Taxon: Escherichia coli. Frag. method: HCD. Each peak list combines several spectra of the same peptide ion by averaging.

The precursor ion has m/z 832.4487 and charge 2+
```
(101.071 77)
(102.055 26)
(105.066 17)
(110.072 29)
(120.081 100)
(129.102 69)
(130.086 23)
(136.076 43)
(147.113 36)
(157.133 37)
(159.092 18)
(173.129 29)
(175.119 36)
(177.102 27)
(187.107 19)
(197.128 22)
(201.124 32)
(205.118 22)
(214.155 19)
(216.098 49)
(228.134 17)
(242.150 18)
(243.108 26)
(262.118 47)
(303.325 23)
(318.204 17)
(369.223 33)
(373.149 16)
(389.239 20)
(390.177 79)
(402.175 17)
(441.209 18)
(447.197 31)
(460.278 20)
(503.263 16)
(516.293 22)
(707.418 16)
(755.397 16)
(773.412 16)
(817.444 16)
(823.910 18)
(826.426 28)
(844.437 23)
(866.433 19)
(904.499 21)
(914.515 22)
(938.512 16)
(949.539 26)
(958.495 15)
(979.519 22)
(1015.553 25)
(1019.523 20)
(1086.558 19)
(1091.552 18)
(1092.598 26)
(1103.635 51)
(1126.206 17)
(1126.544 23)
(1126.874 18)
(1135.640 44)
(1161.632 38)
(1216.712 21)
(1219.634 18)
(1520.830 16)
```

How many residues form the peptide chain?
A total of 15 residues.

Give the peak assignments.
- 205.118: y1
- 318.204: y2
- 389.239: y3
- 460.278: y4
- 904.499: y8
- 1161.632: y11
- 262.118: b2
- 390.177: b3
- 503.263: b4
- 1091.552: b10
- 187.107: y1-H2O
- 373.149: b3-NH3
- 101.071: Q immonium
- 102.055: E immonium
- 120.081: F immonium

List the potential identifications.
1) FNQIGSLTETLAAIK[Carboxymethyl], 99%

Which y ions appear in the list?
y1, y2, y3, y4, y8 and y11.

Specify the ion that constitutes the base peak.
Ion F immonium is the peak at m/z 120.081: the immonium ion of phenylalanine.